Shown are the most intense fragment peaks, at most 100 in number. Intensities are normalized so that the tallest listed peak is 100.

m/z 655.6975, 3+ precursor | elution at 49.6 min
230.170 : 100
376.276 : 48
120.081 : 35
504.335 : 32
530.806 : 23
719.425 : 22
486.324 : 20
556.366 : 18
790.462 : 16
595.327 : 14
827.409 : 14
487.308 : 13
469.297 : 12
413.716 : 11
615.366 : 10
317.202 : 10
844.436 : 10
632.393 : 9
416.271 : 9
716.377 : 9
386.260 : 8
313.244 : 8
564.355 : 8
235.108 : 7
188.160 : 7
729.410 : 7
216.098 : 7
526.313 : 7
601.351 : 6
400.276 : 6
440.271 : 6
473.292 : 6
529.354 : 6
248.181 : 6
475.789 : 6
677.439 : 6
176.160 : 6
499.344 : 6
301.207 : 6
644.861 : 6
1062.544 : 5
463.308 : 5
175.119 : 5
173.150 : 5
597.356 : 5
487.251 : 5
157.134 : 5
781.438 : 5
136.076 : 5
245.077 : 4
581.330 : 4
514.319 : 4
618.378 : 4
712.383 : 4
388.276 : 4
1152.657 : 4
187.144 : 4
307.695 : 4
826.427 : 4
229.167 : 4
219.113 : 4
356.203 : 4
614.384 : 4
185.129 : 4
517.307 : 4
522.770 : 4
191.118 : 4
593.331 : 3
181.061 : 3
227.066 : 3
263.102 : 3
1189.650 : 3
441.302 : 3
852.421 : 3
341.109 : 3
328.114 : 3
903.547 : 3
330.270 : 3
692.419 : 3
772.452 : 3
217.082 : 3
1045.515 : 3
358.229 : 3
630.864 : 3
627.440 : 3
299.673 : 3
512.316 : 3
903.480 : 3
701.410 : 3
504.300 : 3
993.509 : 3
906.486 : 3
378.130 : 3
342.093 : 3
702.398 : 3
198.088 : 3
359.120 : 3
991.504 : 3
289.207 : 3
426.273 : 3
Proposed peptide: QK[+229.1629]QDDFALASQQK[+229.1629]
Estimated confidence: secure
Chemical formula: C80[13C]8H143N21[15N]2O27; Calculated monoisotopic mass: 1964.0733 Da; Explained intensity: 61%; Cleavages seen: 11 of 12; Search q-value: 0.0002; From protein: 3-ketoacyl-CoA thiolase A, peroxisomal (Acaa1a, Q921H8); Protein positions: 197-209; Residues the ladder does not order: Q1-K2
Assigned peaks: 376.28 [y1+] | 504.34 [y2+] | 632.39 [y3+] | 719.43 [y4+] | 790.46 [y5+] | 903.55 [y6+] | 486.32 [b2+] | 614.38 [b3+] | 307.70 [b3++] | 729.41 [b4+] | 844.44 [b5+] | 991.50 [b6+] | 1062.54 [b7+] | 487.31 [y2-NH3+] | 615.37 [y3-NH3+] | 701.41 [y4-H2O+] | 702.40 [y4-NH3+] | 772.45 [y5-H2O+] | 469.30 [b2-NH3+] | 597.36 [b3-NH3+] | 712.38 [b4-NH3+] | 356.20 [b4-H2O++] | 826.43 [b5-H2O+] | 827.41 [b5-NH3+] | 413.72 [b5-H2O++] | 487.25 [b6-H2O++] | 1045.52 [b7-NH3+] | 522.77 [b7-H2O++] | 157.13 [int AL-CO] | 185.13 [int AL] | 191.12 [int FA-CO] | 198.09 [int SQ-H2O] | 216.10 [int SQ] | 219.11 [int FA] | 235.11 [int DF-CO] | 263.10 [int DF] | 359.12 [int QDD] | 378.13 [int DDF] | 601.35 [int K[+229.1629]QD] | 716.38 [int K[+229.1629]QDD] | 120.08 [immonium F] | 230.17 [tag ion]

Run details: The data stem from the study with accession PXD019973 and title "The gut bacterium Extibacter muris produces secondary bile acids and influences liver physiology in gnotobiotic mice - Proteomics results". The sample under study is from Mus musculus. Recorded for this sample: material: liver. The proteins had been digested by trypsin. The instrument used was Q Exactive HF.